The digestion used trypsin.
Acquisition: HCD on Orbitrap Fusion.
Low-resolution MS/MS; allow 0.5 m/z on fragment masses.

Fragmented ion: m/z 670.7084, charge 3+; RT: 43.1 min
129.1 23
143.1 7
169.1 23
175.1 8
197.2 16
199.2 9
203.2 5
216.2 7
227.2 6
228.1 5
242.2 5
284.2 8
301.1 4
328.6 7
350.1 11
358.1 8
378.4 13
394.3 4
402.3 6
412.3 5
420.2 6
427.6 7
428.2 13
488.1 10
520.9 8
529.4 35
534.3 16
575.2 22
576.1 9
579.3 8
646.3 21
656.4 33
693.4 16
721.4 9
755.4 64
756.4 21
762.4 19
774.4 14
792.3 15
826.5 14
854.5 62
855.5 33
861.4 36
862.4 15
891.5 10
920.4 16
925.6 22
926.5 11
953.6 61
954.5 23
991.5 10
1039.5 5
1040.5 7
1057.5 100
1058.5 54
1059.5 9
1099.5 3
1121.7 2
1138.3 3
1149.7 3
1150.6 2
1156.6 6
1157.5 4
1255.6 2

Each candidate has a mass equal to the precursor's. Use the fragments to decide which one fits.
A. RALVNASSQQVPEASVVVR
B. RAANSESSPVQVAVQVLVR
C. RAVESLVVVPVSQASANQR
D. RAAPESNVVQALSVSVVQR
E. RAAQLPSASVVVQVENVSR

Candidate C. Series b and y, matched ions: 4 for A, 6 for B, 21 for C, 7 for D and 5 for E.

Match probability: 99%
Assignments: [(1057.5, "y10+"), (755.4, "b7+"), (854.5, "b8+ or b17++"), (953.6, "b9+"), (1058.5, "y10+ isotope"), (861.4, "y8+"), (529.4, "y10++"), (656.4, "b6+"), (129.1, "a1+"), (954.5, "b9+ isotope"), (575.2, "y5+"), (646.3, "y6+"), (862.4, "y8+ isotope"), (826.5, "a8+"), (774.4, "y7+"), (378.4, "b7++"), (428.2, "a4+ or b8++"), (576.1, "y5+ isotope"), (579.3, "y11++"), (175.1, "y1+"), (328.6, "b6++"), (1040.5, "y10-NH3+"), (1156.6, "y11+"), (1039.5, "y10-H2O+"), (1157.5, "y11+ isotope"), (1149.7, "b11+"), (1150.6, "b11+ isotope"), (1255.6, "y12+")]